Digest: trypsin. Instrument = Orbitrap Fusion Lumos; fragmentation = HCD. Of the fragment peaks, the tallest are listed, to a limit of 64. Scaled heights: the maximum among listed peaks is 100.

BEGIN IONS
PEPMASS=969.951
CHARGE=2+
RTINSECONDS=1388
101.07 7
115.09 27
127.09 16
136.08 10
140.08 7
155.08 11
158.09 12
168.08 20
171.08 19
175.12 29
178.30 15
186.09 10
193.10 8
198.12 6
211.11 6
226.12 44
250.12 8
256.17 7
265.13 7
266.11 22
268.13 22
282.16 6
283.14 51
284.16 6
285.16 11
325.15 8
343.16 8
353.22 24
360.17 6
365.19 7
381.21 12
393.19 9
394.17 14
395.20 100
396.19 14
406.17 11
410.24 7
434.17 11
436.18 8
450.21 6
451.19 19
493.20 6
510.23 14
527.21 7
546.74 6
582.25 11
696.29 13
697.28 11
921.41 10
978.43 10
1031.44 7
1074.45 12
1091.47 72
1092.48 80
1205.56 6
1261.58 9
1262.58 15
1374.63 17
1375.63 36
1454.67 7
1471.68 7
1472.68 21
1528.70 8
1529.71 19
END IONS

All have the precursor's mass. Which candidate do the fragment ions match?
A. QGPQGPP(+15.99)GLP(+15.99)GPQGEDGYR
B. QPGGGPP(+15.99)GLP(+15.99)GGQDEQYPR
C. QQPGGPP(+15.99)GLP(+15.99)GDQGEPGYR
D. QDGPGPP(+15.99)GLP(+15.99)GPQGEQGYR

Result: A, QGPQGPP(+15.99)GLP(+15.99)GPQGEDGYR.

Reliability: 90%
Peak annotations: {"101.07": "a(1)", "127.09": "internal-GP-28", "136.08": "imm Y", "155.08": "internal-GP", "158.09": "a(2)", "168.08": "b(2)-18", "171.08": "internal-P(+15.99)G", "175.12": "y(1)", "186.09": "b(2)", "198.12": "internal-PQ-28", "211.11": "internal-PP(+15.99)", "226.12": "internal-PQ", "265.13": "b(3)-18", "266.11": "b(3)-17", "268.13": "internal-GPP(+15.99)", "283.14": "b(3)", "284.16": "internal-P(+15.99)GL", "325.15": "internal-GPP(+15.99)G", "381.21": "internal-PP(+15.99)GL", "393.19": "b(4)-18", "394.17": "b(4)-17", "395.20": "y(3)", "396.19": "internal-QGPP(+15.99)", "450.21": "b(5)-18", "451.19": "b(5)-17", "493.20": "y(4)-17", "510.23": "y(4)", "527.21": "internal-PQGED", "582.25": "internal-P(+15.99)GPQGE", "696.29": "y(6)", "921.41": "y(8)", "978.43": "y(9)", "1074.45": "y(10)-17", "1091.47": "y(10)", "1092.48": "y(10) 13C", "1261.58": "y(12)", "1374.63": "y(13)", "1471.68": "y(14)", "1528.70": "y(15)"}